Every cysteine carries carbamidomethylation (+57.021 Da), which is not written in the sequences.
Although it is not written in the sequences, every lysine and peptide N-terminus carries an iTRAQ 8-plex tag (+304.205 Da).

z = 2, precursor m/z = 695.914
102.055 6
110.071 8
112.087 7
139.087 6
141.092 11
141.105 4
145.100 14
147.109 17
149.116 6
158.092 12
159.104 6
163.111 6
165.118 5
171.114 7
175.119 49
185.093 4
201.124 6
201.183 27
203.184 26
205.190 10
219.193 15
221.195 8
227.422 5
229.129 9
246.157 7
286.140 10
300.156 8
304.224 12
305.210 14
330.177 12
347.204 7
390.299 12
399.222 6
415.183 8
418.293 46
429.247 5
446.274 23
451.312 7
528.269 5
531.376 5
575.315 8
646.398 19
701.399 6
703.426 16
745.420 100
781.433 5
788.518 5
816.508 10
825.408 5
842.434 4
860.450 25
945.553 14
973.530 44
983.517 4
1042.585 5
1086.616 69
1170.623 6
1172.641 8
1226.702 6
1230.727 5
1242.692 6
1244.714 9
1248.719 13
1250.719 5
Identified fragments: 745.420 is y7; 175.119 is y1; 418.293 is b1; 973.530 is y9; 860.450 is y8; 446.274 is y4; 646.398 is b3; 703.426 is b4; 305.210 is whole tag; 945.553 is b6; 330.177 is y3-17; 158.092 is y1-17; 390.299 is a1; 286.140 is internal LDG; 816.508 is b5; 229.129 is y2-17; 415.183 is internal DGLE; 575.315 is y5; 300.156 is internal GLE; 171.114 is internal GL; 112.087 is imm(R-17); 246.157 is y2; 347.204 is y3; 201.124 is internal VT; 399.222 is internal LDGL; 102.055 is imm(E); 531.376 is b2; 788.518 is a5; 429.247 is y4-17; 842.434 is y8-18
Likeliest peptide: LLDGLEVTAR
Confidence: 0.99
Mods: only the fixed ones | Elemental formula: C54[13C]7H107N16[15N]O19 | Theoretical neutral mass: 1389.8134 Da | Bond coverage: 9 of 9 | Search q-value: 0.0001 | Observed mass: 1389.813 Da | Residues whose order the peaks leave open: none

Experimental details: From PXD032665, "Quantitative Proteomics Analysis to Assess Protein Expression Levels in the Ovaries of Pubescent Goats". Sample source (organism): Capra hircus. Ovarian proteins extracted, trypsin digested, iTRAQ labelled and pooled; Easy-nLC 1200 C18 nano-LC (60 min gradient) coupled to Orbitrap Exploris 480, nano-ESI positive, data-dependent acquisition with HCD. Recorded for this sample: strain: Anhui white goat; material: ovary; itraq mix: prepubertal and pubertal ovaries. The protease used was trypsin.